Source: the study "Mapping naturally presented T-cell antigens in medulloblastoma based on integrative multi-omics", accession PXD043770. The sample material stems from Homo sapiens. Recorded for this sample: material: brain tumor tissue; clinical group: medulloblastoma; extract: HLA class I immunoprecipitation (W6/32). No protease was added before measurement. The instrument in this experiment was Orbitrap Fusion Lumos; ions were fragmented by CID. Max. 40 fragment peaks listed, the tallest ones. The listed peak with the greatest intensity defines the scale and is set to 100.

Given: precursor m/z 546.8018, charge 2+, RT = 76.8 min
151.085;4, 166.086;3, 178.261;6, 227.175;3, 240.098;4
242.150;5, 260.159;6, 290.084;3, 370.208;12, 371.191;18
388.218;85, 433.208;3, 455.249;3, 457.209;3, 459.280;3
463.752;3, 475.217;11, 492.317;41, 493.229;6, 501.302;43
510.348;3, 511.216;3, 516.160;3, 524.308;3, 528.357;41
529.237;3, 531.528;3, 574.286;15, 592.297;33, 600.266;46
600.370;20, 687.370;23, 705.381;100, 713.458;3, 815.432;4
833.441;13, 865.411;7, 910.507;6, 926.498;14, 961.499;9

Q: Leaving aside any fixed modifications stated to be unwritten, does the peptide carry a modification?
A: None to report.

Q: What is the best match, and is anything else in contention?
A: EYSIVIQQL, 99%

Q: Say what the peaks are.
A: 242.15 = y2-H2O; 260.16 = y2; 370.21 = y3-H2O; 371.19 = y3-NH3; 388.22 = y3; 475.22 = b4-H2O; 493.23 = b4; 501.30 = y4; 574.29 = b5-H2O; 592.30 = b5; 600.37 = y5; 687.37 = b6-H2O; 705.38 = b6; 713.46 = y6; 815.43 = b7-H2O; 833.44 = b7; 961.50 = b8

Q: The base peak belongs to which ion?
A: m/z 705.381: b6, the first 6 residues (EYSIVI), charge 1+.

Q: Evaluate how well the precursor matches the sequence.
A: We calculate m/z 546.8004, so the error is +2.5 ppm.